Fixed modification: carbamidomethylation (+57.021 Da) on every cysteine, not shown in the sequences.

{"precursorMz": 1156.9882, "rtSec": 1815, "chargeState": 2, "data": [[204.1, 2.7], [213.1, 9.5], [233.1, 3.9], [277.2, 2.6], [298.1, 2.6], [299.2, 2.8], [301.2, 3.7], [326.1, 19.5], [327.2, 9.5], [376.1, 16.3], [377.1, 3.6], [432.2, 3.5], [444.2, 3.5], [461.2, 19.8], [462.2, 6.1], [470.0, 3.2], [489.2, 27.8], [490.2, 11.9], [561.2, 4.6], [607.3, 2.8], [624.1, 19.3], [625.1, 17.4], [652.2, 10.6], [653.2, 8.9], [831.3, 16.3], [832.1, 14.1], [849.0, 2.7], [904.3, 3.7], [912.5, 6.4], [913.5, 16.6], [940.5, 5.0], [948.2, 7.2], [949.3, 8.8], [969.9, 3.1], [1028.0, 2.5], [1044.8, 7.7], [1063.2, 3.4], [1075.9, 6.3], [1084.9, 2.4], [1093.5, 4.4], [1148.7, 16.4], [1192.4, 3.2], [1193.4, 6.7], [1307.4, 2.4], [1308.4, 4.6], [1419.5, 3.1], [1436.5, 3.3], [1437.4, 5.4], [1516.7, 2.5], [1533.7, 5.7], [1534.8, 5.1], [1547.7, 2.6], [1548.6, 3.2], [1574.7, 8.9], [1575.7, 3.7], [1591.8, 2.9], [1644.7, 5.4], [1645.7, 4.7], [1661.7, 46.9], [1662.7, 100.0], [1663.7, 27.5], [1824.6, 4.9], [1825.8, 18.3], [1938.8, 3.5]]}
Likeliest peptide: YPDLYPQEDEDEEEEREK (confidence 99%)
PTMs: none
Calculated monoisotopic mass: 2311.9604 Da
Precursor mass error: +0.6 ppm
Share of listed intensity explained: 37%
Precursor neutral mass: 2311.962 Da
Stretches of unproven order: Y1-D3, P6-Q7, R16-K18
Peak identities: a(2) at 233.1, b(3) at 376.1, b(3) isotope at 377.1, y(3) at 432.2, a(4) at 461.2, b(4) at 489.2, b(4) isotope at 490.2, y(4) at 561.2, a(5) at 624.1, b(5) at 652.2, y(13)++ at 831.3, y(7) at 948.2, y(8) at 1063.2, a(9) at 1093.5, y(9) at 1192.4, y(10) at 1307.4, y(11)-NH3 at 1419.5, y(11) at 1436.5, y(12)-NH3 at 1547.7, y(13)-NH3 at 1644.7, y(13)-NH3 isotope at 1645.7, y(13) at 1661.7, y(14) at 1824.6

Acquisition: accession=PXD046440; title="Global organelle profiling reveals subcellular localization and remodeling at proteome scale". Species listed for the study: Homo sapiens and Human coronavirus OC43. Experimental condition: strain: HEK293; material: cells. Digest: trypsin. How were the spectra acquired? On Orbitrap Fusion Lumos, using HCD. Fragment masses are of low resolution, good to about 0.5 m/z.